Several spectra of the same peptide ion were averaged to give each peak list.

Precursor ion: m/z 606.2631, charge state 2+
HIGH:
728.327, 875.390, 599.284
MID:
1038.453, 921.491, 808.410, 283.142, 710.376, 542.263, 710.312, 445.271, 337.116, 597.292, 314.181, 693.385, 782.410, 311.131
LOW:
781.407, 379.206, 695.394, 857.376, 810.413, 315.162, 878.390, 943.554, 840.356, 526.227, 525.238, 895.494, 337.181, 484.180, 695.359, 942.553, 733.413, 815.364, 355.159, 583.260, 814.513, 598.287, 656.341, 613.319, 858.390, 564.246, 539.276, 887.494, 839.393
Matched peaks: 283.142 -> internal YF-CO | 311.131 -> internal YF | 337.116 -> b2 | 379.206 -> y3 | 484.180 -> b3 | 525.238 -> y4-NH3 | 542.263 -> y4 | 599.284 -> y5 | 710.312 -> y6-H2O | 728.327 -> y6 | 857.376 -> y7-H2O | 858.390 -> y7-H2O iso1 | 875.390 -> y7 | 1038.453 -> y8
Peptide: [Acetyl]-MYFEGYGFR
Reliability: 0.99
Modifications: acetylation on the N-terminus | Molecular formula: C58H74N12O15S | Calculated mass: 1210.5117 Da | Matched intensity: 64%

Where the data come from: Species sampled: Zea mays. Fragmentation technique: CID.